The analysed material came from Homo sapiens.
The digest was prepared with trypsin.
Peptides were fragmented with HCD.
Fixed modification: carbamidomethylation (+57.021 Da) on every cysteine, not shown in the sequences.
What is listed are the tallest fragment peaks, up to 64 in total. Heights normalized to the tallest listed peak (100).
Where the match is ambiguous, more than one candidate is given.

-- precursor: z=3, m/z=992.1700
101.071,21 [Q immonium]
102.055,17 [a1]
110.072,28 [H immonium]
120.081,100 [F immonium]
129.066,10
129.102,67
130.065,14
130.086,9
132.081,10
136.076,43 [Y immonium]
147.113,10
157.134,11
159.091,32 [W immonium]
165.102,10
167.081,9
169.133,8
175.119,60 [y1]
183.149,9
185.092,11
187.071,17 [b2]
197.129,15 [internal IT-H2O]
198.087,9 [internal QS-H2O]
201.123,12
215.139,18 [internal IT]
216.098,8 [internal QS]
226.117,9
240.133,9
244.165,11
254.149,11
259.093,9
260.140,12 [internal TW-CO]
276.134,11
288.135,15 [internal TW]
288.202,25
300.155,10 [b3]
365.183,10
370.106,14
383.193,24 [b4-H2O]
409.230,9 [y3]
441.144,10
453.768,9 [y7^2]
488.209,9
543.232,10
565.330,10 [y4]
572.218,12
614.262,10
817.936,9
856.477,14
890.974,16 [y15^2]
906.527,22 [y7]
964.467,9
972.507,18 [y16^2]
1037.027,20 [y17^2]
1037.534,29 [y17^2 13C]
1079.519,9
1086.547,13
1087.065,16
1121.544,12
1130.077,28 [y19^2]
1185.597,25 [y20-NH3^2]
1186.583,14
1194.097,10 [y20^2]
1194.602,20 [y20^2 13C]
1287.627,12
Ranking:
1. EGITWQSVEYFNNATIVDLVERPHR selected as M+1 [fairly high]
2. EGITWQ[+0.9840]SVEYFNNATIVDLVERPHR [very low]
Deamidation and a 13C precursor both add about 1 Da.
PTMs: none
Theoretical neutral mass: 2972.4781 Da
Backbone bonds with an ion: 11 of 24
Source protein: Unconventional myosin-Ig (MYO1G, B0I1T2)
Location: 438-462
Neutral mass: 2973.488 Da (M+1 peak)